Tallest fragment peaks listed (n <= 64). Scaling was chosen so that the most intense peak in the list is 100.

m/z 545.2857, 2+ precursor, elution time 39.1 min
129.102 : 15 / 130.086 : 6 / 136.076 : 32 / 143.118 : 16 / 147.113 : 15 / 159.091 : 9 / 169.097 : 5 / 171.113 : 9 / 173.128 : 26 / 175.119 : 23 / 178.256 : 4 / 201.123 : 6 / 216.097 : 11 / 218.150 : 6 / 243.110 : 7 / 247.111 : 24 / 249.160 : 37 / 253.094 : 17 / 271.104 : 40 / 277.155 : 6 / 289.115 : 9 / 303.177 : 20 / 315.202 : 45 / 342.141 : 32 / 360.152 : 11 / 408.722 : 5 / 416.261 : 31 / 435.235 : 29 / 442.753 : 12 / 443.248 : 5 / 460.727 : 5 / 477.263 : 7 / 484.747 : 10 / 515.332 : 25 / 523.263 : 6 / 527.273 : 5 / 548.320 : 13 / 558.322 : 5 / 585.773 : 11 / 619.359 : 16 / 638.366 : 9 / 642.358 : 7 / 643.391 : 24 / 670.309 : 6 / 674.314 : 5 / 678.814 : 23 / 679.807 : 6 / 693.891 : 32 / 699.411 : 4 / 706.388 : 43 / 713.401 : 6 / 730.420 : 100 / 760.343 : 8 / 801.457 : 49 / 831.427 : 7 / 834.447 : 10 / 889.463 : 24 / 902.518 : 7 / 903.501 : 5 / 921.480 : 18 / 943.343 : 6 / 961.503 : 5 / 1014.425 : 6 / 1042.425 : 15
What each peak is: {"175.119": "y1", "271.104": "b3-H2O", "289.115": "b3", "303.177": "y2", "342.141": "b4-H2O", "360.152": "b4", "416.261": "y3", "442.753": "y8-H2O^2+", "443.248": "y8-NH3^2+", "515.332": "y4", "643.391": "y5", "674.314": "b7", "713.401": "y6-NH3", "730.420": "y6", "801.457": "y7"}
Best hit: (carb)-GSTASQVLQR
Reliability: 85%
Modified residues: carbamylation on the N-terminus | Monoisotopic mass: 1088.5574 Da | Neutral mass: 1088.557 Da | Order not shown by the fragments: G1-T3

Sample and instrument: Material from Mus musculus was analysed. Recorded for this sample: material: kidney; time: adult; extract: 80S ribosome (monosome) proteins. Digestion of the proteins employed trypsin. The measurements used Orbitrap Fusion Lumos as the mass spectrometer and HCD for fragmentation.